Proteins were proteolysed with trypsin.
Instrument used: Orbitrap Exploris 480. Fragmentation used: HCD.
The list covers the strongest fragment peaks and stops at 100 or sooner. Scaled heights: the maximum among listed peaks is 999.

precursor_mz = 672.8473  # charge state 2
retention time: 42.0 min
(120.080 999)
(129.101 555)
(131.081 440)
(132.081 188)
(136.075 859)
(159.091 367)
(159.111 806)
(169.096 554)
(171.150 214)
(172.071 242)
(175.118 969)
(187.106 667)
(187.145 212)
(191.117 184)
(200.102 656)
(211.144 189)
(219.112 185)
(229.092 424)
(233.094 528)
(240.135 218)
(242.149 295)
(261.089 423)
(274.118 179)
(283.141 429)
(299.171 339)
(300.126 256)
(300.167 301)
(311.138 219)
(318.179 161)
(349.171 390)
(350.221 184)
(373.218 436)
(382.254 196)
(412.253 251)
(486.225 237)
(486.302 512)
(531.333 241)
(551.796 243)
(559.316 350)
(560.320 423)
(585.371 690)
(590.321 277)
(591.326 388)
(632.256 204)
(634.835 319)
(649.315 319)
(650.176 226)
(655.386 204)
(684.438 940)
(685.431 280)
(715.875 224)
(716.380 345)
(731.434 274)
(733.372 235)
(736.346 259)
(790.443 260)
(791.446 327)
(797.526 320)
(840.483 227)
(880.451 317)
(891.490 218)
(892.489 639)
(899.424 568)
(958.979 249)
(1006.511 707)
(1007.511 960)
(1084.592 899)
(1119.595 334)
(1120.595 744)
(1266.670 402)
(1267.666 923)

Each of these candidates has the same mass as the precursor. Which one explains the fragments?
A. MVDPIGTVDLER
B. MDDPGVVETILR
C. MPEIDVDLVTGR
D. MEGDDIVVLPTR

MEGDDIVVLPTR, candidate D. Matched b and y ions: 1 for A, 1 for B, 1 for C and 8 for D.

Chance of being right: 99%
Assignments: y1+ at 175.12, y3+ at 373.22, y4+ at 486.30, y5+ at 585.37, y6+ at 684.44, y7+ at 797.53, y10+ at 1084.59, b2+ at 261.09, a2+ at 233.09